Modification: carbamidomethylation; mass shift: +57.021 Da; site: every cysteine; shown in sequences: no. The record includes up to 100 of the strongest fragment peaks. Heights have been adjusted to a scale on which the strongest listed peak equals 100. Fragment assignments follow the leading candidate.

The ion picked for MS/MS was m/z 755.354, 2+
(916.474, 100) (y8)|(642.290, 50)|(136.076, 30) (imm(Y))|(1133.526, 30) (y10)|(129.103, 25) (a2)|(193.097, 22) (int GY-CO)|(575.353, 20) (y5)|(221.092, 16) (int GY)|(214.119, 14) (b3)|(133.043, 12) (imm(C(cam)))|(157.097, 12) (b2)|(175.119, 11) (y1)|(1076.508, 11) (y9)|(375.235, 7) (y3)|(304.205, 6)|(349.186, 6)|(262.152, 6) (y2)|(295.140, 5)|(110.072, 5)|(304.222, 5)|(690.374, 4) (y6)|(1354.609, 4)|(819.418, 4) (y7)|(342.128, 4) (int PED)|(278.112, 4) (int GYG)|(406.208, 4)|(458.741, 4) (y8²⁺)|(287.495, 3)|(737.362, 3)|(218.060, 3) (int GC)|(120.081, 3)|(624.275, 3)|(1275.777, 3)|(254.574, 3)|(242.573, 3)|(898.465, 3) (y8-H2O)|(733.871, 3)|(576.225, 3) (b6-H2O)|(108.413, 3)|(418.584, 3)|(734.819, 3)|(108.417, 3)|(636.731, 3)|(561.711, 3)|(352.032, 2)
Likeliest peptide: GVGYGCPEDSLISR [0.99]
Molecular formula: C63H100N18O23S
Calculated mass: 1508.6929 Da
Share of listed intensity explained: 73%
Bonds covered: 11 of 13
Protein: Laminin subunit alpha-4 (LAMA4, Q16363)
Observed mass: 1508.693 Da
Peptide ends: one end was not made by the enzyme

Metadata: The sample under study is from Homo sapiens. Experimental condition: material: brain microvessels; extract: tryptic peptides (FASP). Digested with trypsin. Fragmentation was carried out by HCD, with Q Exactive HF as the instrument.